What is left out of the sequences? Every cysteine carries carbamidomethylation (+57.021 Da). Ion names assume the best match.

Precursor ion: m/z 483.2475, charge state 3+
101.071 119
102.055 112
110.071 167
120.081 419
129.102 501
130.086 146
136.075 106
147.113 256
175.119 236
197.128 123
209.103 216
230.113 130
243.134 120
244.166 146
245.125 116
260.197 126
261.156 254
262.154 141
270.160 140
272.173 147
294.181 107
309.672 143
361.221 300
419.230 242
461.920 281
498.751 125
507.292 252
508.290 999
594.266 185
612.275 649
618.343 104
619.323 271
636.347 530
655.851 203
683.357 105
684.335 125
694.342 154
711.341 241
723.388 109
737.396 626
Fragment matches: y1 +R 175.119, y2 +S 262.154, y3 +V 361.221, y4 +F 508.290, y5 +Q 636.347, y6 +T 737.396, b2 +AH 209.103, b7 612.275, b8 +V 711.341, y2-NH3 245.125, y5-H2O 618.343, y5-NH3 619.323, y5-H2O^2 309.672, b7-H2O 594.266, int. TQ 230.113, imm Q 101.071, imm H 110.071, imm F 120.081
Assignment: AHSSTAGVTQFVSR - near certain, 99%
Modified residues: none
Elemental formula: C61H98N20O21
Calculated monoisotopic mass: 1446.7215 Da
Precursor error: -0.6 ppm
Explained intensity: 59%
Bonds covered: 8 of 13
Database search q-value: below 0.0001
Source protein: Phosphoglycerate kinase (PGKII, S8FB50)
Observed mass: 1446.721 Da
Order not fixed by the main ion series: A1-H2, S3-G7

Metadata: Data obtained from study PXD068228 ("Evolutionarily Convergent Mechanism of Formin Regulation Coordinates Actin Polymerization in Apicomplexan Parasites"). Organism(s): Toxoplasma gondii ME49. Experimental condition: strain: ME49; extract: in-gel tryptic digest. Proteins were proteolysed with trypsin. These spectra were measured on Orbitrap Eclipse.